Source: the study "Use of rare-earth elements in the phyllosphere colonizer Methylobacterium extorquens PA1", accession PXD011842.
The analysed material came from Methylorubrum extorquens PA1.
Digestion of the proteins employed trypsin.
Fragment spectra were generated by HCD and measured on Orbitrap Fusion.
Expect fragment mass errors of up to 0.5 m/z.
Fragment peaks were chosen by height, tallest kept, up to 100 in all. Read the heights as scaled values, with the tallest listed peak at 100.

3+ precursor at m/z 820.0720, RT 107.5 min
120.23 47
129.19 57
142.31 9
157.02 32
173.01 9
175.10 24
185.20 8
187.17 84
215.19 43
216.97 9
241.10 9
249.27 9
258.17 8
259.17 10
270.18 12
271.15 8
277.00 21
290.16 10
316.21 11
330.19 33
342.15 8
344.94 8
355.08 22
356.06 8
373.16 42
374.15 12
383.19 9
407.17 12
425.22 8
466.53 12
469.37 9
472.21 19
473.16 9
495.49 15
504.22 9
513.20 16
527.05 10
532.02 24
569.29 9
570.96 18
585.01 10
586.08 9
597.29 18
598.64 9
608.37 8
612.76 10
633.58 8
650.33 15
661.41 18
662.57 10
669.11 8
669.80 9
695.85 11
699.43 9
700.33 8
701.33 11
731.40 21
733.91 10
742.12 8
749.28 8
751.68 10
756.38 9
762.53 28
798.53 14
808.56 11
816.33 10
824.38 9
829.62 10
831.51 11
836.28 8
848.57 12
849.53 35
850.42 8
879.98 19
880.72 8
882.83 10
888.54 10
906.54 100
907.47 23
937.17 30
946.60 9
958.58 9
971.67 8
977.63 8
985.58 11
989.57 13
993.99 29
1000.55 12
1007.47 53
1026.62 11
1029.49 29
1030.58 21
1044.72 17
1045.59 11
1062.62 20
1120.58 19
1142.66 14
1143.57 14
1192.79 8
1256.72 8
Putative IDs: {"TLDATLNSFVFELTGSTEEIDR": "99%"}
Modified residues: none
Calculated monoisotopic mass: 2457.1911 Da
Error: +1.2 ppm
Bonds covered: 12 of 21
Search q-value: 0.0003
Observed mass: 2457.194 Da
Order taken from the database: T1-L2, T5-V10, F11-E12, E18-I20
Assigned peaks: 906.54 y8; 187.17 a2; 1007.47 y9; 120.23 imm(F); 215.19 b2; 849.53 y7; 330.19 b3; 1029.49 y18^2; 762.53 y6; 175.10 y1; 907.47 y8 M+1; 1062.62 b10; 1120.58 y10; 661.41 y5; 1142.66 b21^2; 290.16 y2; 662.57 y5 M+1; 383.19 b4-H2O; 669.80 b12^2; 850.42 y7 M+1; 425.22 y7^2